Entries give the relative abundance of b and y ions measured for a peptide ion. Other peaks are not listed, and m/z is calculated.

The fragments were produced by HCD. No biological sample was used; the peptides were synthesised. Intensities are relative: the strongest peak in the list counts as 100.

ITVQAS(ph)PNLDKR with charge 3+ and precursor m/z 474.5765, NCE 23
152.111; 2 [y2++]
175.119; 4 [y1+]
215.139; 29 [b2+]
303.214; 12 [y2+]
371.714; 8 [y6++]
418.241; 2 [y3+]
455.213; 2 [y7++]
490.732; 7 [y8++]
554.761; 9 [y9++]
604.295; 100 [y10++]
654.819; 76 [y11++]
742.421; 7 [y6+]
909.419; 2 [y7+]
980.456; 4 [y8+]
1119.508; 1 [b10+]

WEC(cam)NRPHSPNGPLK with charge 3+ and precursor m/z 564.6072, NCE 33
147.113; 38 [y1+]
260.197; 4 [y2+]
313.187; 3 [y6++]
316.129; 12 [b2+]
357.250; 6 [y3+]
414.271; 9 [y4+]
473.759; 2 [y9++]
490.711; 6 [b7++]
528.314; 2 [y5+]
534.227; 6 [b8++]
551.809; 4 [y10++]
608.831; 14 [y11++]
625.367; 24 [y6+]
668.286; 20 [b11++]
688.846; 98 [y12++]
712.399; 13 [y7+]
746.304; 4 [b5+]
753.368; 100 [y13++]
773.354; 10 [b13++]
946.510; 5 [y9+]
980.416; 3 [b7+]
1067.448; 3 [b8+]

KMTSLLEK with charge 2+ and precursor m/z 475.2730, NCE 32
147.113; 51 [y1+]
260.143; 10 [b2+]
276.155; 31 [y2+]
361.190; 3 [b3+]
389.239; 24 [y3+]
502.324; 8 [y4+]
561.307; 14 [b5+]
589.356; 17 [y5+]
674.391; 12 [b6+]
690.403; 100 [y6+]
803.433; 15 [b7+]
821.444; 100 [y7+]

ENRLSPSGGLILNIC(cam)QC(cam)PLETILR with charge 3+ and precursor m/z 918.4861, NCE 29
175.119; 28 [y1+]
288.203; 22 [y2+]
401.287; 11 [y3+]
449.723; 17 [b9++]
501.276; 11 [y8++]
502.335; 28 [y4+]
506.265; 44 [b10++]
562.807; 22 [b11++]
565.305; 11 [y9++]
600.310; 11 [b5+]
619.349; 17 [b12++]
631.377; 11 [y5+]
676.370; 17 [b13++]
732.912; 39 [b14++]
841.514; 100 [y7+]
898.438; 28 [b9+]
1001.545; 67 [y8+]
1011.522; 61 [b10+]
1124.606; 56 [b11+]
1129.603; 39 [y9+]
1237.690; 33 [b12+]
1289.634; 78 [y10+]
1351.733; 39 [b13+]
1402.718; 17 [y11+]
1464.817; 17 [b14+]
1516.761; 33 [y12+]

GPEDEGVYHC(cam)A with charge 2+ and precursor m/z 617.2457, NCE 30
155.081; 100 [b2+]
250.086; 33 [y2+]
284.124; 47 [b3+]
387.145; 86 [y3+]
399.151; 42 [b4+]
550.208; 69 [y4+]
588.735; 48 [y10++]
649.276; 17 [y5+]
706.298; 98 [y6+]
835.340; 39 [y7+]
847.347; 48 [b8+]
950.367; 82 [y8+]
984.406; 14 [b9+]
1079.410; 51 [y9+]

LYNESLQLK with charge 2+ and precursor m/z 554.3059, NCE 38
147.113; 91 [y1+]
260.197; 35 [y2+]
277.155; 22 [b2+]
388.255; 41 [y3+]
501.340; 24 [y4+]
588.372; 52 [y5+]
717.414; 30 [y6+]
831.457; 100 [y7+]
994.520; 33 [y8+]

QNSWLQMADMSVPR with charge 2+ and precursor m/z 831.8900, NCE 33
175.119; 27 [y1+]
243.109; 37 [b2+]
272.172; 69 [y2+]
330.141; 24 [b3+]
371.240; 13 [y3+]
458.272; 15 [y4+]
516.220; 4 [b4+]
589.313; 63 [y5+]
704.340; 31 [y6+]
775.377; 54 [y7+]
888.403; 3 [b7+]
906.417; 88 [y8+]
1034.476; 100 [y9+]
1147.560; 71 [y10+]
1333.639; 27 [y11+]
1420.671; 28 [y12+]

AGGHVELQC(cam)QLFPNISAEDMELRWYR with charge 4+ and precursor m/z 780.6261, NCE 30
129.066; 4 [b2+]
175.119; 26 [y1+]
276.132; 3 [b6++]
323.146; 3 [b4+]
338.182; 4 [y2+]
396.704; 11 [b8++]
397.227; 3 [y5++]
422.215; 5 [b5+]
476.719; 9 [b9++]
524.262; 3 [y3+]
527.269; 13 [y7++]
540.748; 4 [b10++]
551.257; 16 [b6+]
584.782; 5 [y8++]
597.290; 5 [b11++]
664.341; 21 [b7+]
684.822; 9 [y10++]
728.338; 21 [y11++]
784.880; 15 [y12++]
792.400; 25 [b8+]
841.901; 17 [y13++]
890.428; 100 [y14++]
952.431; 4 [b9+]
963.962; 22 [y15++]
1020.504; 18 [y16++]
1053.530; 11 [y7+]
1080.489; 12 [b10+]
1193.573; 4 [b11+]

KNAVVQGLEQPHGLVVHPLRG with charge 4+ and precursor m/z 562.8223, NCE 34
207.129; 5 [b4++]
221.642; 17 [y4++]
232.140; 3 [y2+]
243.145; 7 [b2+]
290.172; 12 [y5++]
314.182; 7 [b3+]
320.692; 4 [b6++]
339.706; 2 [y6++]
345.224; 5 [y3+]
349.203; 4 [b7++]
362.217; 7 [y10+++]
389.240; 4 [y7++]
394.568; 14 [y11+++]
405.745; 3 [b8++]
413.251; 18 [b4+]
442.277; 100 [y4+]
470.267; 1 [b9++]
474.293; 10 [y9++]
480.269; 2 [y13+++]
512.319; 16 [b5+]
517.963; 2 [y14+++]
534.296; 2 [b10++]
536.970; 3 [y15+++]
542.822; 33 [y10++]
579.336; 26 [y5+]
579.657; 2 [y16+++]
591.349; 41 [y11++]
612.680; 2 [y17+++]
640.378; 5 [b6+]
651.352; 3 [b12++]
655.378; 4 [y12++]
678.405; 15 [y6+]
679.862; 6 [b13++]
697.399; 19 [b7+]
707.396; 2 [y20+++]
719.899; 10 [y13++]
736.404; 10 [b14++]
776.441; 5 [y14++]
777.473; 11 [y7+]
785.939; 10 [b15++]
804.952; 27 [y15++]
810.483; 7 [b8+]
835.473; 7 [b16++]
868.981; 6 [y16++]
890.557; 4 [y8+]
918.516; 6 [y17++]
939.526; 6 [b9+]
947.578; 17 [y9+]
1067.584; 2 [b10+]
1084.637; 3 [y10+]
1181.690; 8 [y11+]

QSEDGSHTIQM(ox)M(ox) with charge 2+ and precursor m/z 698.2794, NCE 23
166.053; 45 [y1+]
216.098; 17 [b2+]
313.089; 100 [y2+]
345.140; 7 [b3+]
441.147; 55 [y3+]
460.167; 7 [b4+]
526.213; 7 [y9++]
554.231; 7 [y4+]
590.734; 3 [y10++]
615.756; 31 [b11++]
634.250; 7 [y11++]
655.279; 10 [y5+]
741.280; 7 [b7+]
792.338; 10 [y6+]
842.328; 7 [b8+]
879.370; 7 [y7+]
936.391; 21 [y8+]
955.412; 38 [b9+]
1051.418; 17 [y9+]
1083.470; 41 [b10+]
1180.461; 17 [y10+]
1230.505; 17 [b11+]
1267.493; 7 [y11+]

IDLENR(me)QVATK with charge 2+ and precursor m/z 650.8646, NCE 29
147.113; 21 [y1+]
229.118; 11 [b2+]
248.160; 32 [y2+]
319.198; 27 [y3+]
415.746; 10 [y7++]
442.235; 7 [b7++]
491.769; 4 [b8++]
536.809; 100 [y9++]
577.812; 4 [b10++]
594.323; 18 [y10++]
755.405; 3 [b6+]
830.484; 8 [y7+]
883.463; 4 [b7+]
982.532; 20 [b8+]
1053.569; 39 [b9+]
1072.611; 3 [y9+]
1154.616; 22 [b10+]

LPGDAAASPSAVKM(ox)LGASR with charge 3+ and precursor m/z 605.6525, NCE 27
211.144; 12 [b2+]
383.193; 12 [b4+]
389.716; 8 [y7++]
390.210; 12 [y4+]
454.230; 4 [b5+]
503.294; 12 [y5+]
525.267; 4 [b6+]
566.811; 28 [y11++]
596.304; 8 [b7+]
610.327; 24 [y12++]
645.845; 40 [y13++]
650.329; 24 [y6+]
681.364; 44 [y14++]
716.882; 40 [y15++]
774.396; 24 [y16++]
778.424; 12 [y7+]
802.907; 100 [y17++]
851.433; 40 [y18++]
938.458; 8 [b11+]
1037.526; 8 [b12+]
1132.614; 12 [y11+]

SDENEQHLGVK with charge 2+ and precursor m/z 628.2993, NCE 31
147.113; 71 [y1+]
203.066; 95 [b2+]
246.181; 16 [y2+]
303.203; 100 [y3+]
332.109; 33 [b3+]
341.206; 2 [y6++]
405.727; 4 [y7++]
416.287; 68 [y4+]
446.152; 12 [b4+]
462.749; 28 [y8++]
527.270; 53 [y9++]
553.346; 70 [y5+]
555.247; 2 [b10++]
575.194; 20 [b5+]
584.783; 25 [y10++]
681.404; 52 [y6+]
703.253; 6 [b6+]
810.447; 53 [y7+]
840.312; 30 [b7+]
924.490; 68 [y8+]
953.396; 22 [b8+]
1010.417; 22 [b9+]
1053.532; 33 [y9+]
1109.486; 23 [b10+]

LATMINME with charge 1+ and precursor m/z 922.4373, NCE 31
185.128; 17 [b2+]
279.101; 29 [y2+]
286.176; 100 [b3+]
393.144; 14 [y3+]
417.217; 55 [b4+]
530.301; 12 [b5+]
775.384; 9 [b7+]